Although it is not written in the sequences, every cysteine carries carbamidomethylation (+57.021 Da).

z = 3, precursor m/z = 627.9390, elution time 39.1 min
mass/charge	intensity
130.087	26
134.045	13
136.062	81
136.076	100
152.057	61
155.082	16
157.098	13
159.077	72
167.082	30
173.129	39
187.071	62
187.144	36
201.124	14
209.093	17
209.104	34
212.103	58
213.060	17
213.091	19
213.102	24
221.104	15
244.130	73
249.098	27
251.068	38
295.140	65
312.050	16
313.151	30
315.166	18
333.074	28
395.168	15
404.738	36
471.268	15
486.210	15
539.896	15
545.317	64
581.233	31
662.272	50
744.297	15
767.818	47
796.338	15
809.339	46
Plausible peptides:
* DAEQHYNAHAGEPNTLD: 0.90
Chemical formula: C78H112N24O31; Monoisotopic mass: 1880.7925 Da; Intensity explained: 40%; Cleavages seen: 6 of 16; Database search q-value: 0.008
Peaks accounted for:
| m/z | ion |
|---|---|
| 136.076 | imm Y |
| 159.077 | a(2) |
| 295.140 | internal-PNT-H2O |
| 187.071 | b(2) |
| 662.272 | b(12)²⁺ |
| 767.818 | b(14)²⁺ |
| 809.339 | b(15)-H2O²⁺ |
| 581.233 | b(5) |
| 313.151 | internal-PNT |
| 744.297 | b(6) |
| 486.210 | internal-HYNA |
| 395.168 | internal-EQH |
| 134.045 | y(1) |

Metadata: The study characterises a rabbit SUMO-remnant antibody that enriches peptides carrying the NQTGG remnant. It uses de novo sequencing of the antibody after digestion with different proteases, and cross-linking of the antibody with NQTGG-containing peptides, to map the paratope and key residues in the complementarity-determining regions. Conditions of this sample: material: purified SUMO-remnant antibody; dose: 1 µg antibody; extract: LysC digest. Fragmentation was done with HCD.